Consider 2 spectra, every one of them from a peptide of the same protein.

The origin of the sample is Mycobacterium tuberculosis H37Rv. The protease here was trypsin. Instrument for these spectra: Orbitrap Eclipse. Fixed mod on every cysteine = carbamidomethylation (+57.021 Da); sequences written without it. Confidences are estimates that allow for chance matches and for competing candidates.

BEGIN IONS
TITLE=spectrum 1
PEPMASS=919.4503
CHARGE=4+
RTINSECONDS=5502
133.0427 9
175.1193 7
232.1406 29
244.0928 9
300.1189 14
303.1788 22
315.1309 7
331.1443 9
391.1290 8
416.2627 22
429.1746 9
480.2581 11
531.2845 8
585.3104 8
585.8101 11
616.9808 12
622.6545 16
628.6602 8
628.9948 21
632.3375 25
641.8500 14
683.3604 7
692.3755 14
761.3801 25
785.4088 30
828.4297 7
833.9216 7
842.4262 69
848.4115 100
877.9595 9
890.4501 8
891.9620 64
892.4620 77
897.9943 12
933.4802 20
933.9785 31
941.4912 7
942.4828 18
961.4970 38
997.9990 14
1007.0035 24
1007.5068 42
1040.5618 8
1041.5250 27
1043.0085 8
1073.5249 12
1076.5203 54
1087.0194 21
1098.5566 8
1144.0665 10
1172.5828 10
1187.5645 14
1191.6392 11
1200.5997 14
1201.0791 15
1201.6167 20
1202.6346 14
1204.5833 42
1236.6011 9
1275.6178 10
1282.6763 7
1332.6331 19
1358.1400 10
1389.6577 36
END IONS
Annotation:
| m/z | ion |
|---|---|
| 175.1193 | y1 |
| 232.1406 | y2 |
| 303.1788 | y3 |
| 416.2627 | y4 |
| 531.2845 | y5 |
| 632.3375 | y6 |
| 761.3801 | y7 |
| 848.4115 | y8 |
| 961.4970 | y9 |
| 1076.5203 | y10 |
| 1204.5833 | y11 |
| 1275.6178 | y12 |
| 1332.6331 | y13 |
| 1389.6577 | y14 |
| 480.2581 | b5 |
| 941.4912 | b10 |
| 1040.5618 | b11 |
| 585.3104 | b12 2+ |
| 1282.6763 | b13 |
| 641.8500 | b13 2+ |
| 692.3755 | b14 2+ |
| 785.4088 | b16 2+ |
| 842.4262 | b17 2+ |
| 891.9620 | b18 2+ |
| 942.4828 | b19 2+ |
| 628.6602 | b19 3+ |
| 1007.0035 | b20 2+ |
| 1087.0194 | b21 2+ |
| 1200.5997 | b24 2+ |
| 1187.5645 | y11-NH3 |
| 683.3604 | b14-H2O 2+ |
| 833.9216 | b17-NH3 2+ |
| 933.4802 | b19-H2O 2+ |
| 933.9785 | b19-NH3 2+ |
| 997.9990 | b20-H2O 2+ |
| 244.0928 | internal EN |
| 315.1309 | internal AQD |
| 331.1443 | internal CLG |
| 391.1290 | internal TEC |
| 133.0427 | imm. C(cam) |
| 585.8101 | b12 2+ isotope |
| 892.4620 | b18 2+ isotope |
| 1007.5068 | b20 2+ isotope |
Matches:
- ALGTHPGGIHVEITGENVTECLGGAQDISETDLAGR | 99%

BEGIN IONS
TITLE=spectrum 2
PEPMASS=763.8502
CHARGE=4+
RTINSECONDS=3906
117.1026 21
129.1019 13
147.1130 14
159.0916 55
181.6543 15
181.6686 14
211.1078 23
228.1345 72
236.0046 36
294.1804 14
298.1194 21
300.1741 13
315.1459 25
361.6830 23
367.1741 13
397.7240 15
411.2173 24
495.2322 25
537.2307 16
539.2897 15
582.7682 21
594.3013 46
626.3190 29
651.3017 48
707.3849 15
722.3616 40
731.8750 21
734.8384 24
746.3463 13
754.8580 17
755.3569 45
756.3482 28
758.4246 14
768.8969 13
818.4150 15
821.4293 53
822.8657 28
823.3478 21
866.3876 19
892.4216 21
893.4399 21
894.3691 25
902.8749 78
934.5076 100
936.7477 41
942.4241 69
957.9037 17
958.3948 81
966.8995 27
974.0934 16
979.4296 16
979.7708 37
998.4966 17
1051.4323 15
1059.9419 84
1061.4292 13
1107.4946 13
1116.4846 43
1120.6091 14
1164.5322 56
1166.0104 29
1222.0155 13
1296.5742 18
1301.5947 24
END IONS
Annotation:
| m/z | ion |
|---|---|
| 147.1130 | y1 |
| 294.1804 | y2 |
| 539.2897 | y5 |
| 626.3190 | y6 |
| 755.3569 | y7 |
| 892.4216 | y8 |
| 1107.4946 | y10 |
| 1164.5322 | y11 |
| 582.7682 | y11 2+ |
| 1301.5947 | y12 |
| 651.3017 | y12 2+ |
| 822.8657 | y15 2+ |
| 902.8749 | y16 2+ |
| 966.8995 | y17 2+ |
| 1059.9419 | y18 2+ |
| 1116.4846 | y19 2+ |
| 1166.0104 | y20 2+ |
| 942.4241 | y25 3+ |
| 228.1345 | b2 |
| 594.3013 | b6 |
| 722.3616 | b7 |
| 361.6830 | b7 2+ |
| 821.4293 | b8 |
| 411.2173 | b8 2+ |
| 934.5076 | b9 |
| 1120.6091 | b10 |
| 129.1019 | y1-H2O |
| 756.3482 | y14-H2O 2+ |
| 894.3691 | y16-NH3 2+ |
| 957.9037 | y17-H2O 2+ |
| 958.3948 | y17-NH3 2+ |
| 1051.4323 | y18-NH3 2+ |
| 211.1078 | b2-NH3 |
| 315.1459 | internal WQ |
| 367.1741 | internal ATGH |
| 159.0916 | imm. W |
Matches:
- VQATGHQVIWQCDPMHGNTHESSTGFK | 99%

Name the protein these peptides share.
Phospho-2-dehydro-3-deoxyheptonate aldolase AroG (aroG, O53512).

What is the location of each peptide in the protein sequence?
VQATGHQVIWQCDPMHGNTHESSTGFK (354-380), ALGTHPGGIHVEITGENVTECLGGAQDISETDLAGR (400-435).

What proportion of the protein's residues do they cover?
The covered part amounts to 63 of 462 residues (14%).